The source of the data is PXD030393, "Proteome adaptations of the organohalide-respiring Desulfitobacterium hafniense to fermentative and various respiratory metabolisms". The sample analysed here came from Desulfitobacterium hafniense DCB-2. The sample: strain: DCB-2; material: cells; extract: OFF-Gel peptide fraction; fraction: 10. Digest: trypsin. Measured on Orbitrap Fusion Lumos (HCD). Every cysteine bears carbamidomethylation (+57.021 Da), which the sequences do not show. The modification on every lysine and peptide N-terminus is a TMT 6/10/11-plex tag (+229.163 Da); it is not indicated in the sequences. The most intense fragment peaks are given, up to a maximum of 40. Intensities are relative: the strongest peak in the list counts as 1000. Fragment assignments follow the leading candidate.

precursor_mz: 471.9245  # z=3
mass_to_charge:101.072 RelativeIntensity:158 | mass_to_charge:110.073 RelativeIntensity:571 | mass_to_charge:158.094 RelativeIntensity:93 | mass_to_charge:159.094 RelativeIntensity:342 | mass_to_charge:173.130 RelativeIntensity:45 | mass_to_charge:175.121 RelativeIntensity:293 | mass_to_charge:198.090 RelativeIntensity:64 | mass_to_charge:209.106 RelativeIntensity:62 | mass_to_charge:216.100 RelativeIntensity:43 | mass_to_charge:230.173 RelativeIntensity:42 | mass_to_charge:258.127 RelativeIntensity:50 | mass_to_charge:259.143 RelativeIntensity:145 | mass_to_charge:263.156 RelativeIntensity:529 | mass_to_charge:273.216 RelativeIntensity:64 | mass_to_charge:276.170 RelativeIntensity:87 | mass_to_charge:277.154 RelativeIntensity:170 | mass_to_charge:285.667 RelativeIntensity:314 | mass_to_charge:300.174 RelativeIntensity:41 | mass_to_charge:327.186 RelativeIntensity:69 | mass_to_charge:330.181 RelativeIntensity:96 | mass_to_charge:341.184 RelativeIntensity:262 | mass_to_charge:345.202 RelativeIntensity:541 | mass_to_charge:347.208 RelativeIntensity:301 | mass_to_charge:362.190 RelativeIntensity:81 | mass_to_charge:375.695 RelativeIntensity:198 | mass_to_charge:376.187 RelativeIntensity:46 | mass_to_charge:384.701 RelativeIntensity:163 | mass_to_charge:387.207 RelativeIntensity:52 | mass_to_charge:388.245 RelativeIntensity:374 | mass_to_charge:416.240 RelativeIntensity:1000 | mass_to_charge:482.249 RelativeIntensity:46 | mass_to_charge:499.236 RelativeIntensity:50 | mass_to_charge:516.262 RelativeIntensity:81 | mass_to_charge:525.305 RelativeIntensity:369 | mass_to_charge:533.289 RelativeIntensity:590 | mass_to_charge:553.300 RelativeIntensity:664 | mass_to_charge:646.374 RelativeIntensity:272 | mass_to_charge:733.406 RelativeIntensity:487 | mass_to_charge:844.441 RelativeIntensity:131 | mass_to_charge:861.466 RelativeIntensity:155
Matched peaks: 175.12 y1 +R | 276.17 y2 +T | 347.21 y3 +A | 533.29 y4 +W | 646.37 y5 +L | 733.41 y6 +S | 861.47 y7 +Q | 345.20 b1 +D | 416.24 b2 +A | 553.30 b3 +H | 277.15 b3^2+ | 341.18 b4^2+ +Q | 384.70 b5^2+ +S | 158.09 y1-17 | 259.14 y2-17 | 330.18 y3-17 | 516.26 y4-17 | 844.44 y7-17 | 375.70 b5-18^2+ | 376.19 b5-17^2+ | 388.25 a2 | 525.31 a3 | 198.09 internal-QS-18 | 209.11 internal-AH | 216.10 internal-QS | 258.13 internal-WA | 300.17 internal-LW | 387.21 internal-SLW | 101.07 immonium Q | 110.07 immonium H | 159.09 immonium W | 230.17 tag ion
Match: DAHQSLWATR
Estimated probability: 0.99
Modified residues: only the fixed ones; Monoisotopic mass: 1412.7364 Da; Mass error: +10.8 ppm; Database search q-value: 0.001; Source protein: Acetyl-CoA carboxylase, biotin carboxyl carrier protein (Dhaf_3508, B8FQ65)